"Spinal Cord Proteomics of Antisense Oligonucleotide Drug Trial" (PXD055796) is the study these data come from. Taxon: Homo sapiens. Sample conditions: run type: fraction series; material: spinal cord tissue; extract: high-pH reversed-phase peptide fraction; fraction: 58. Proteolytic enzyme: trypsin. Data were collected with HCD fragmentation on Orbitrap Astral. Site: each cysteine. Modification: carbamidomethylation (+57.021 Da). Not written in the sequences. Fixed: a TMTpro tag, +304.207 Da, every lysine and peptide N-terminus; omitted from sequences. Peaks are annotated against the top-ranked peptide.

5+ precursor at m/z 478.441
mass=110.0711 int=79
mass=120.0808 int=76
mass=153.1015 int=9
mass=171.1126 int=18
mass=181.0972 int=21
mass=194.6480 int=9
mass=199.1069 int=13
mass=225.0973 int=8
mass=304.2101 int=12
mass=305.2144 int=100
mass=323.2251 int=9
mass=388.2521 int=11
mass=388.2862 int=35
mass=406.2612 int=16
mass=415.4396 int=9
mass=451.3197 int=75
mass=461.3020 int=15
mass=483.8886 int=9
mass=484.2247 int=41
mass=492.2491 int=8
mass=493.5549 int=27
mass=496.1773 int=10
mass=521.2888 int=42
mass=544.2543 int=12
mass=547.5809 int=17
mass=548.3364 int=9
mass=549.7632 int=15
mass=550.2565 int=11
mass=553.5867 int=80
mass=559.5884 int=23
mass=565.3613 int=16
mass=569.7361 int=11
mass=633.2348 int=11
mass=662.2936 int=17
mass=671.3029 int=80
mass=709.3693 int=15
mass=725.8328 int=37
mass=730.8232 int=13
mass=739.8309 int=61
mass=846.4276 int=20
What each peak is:
- intact tag, 305.21
- b9(2+), 671.30
- H immonium, 110.07
- F immonium, 120.08
- y1, 451.32
- b10(2+), 739.83
- b2, 521.29
- b10(3+), 493.55
- b12(3+), 559.59
- internal PT-18, 181.10
- b5, 846.43
- internal PT-28, 171.11
- b9-18(2+), 662.29
- b1, 406.26
- y2, 565.36
- b7(2+), 549.76
- b4, 709.37
- b10-18(2+), 730.82
- internal PT, 199.11
- internal HDQD, 496.18
- y2-17, 548.34
- b6(2+), 492.25
- internal SH, 225.10
Putative IDs:
1) TDTSHHDQDHPTFNK (prob. 0.99)
Modifications: only the fixed ones
Calculated mass: 2387.1751 Da
Source protein: Alpha-1-antitrypsin (SERPINA1, P01009)
Residues: 35-49
Order taken from the database: T3-S4, Q8-D9, P11-T12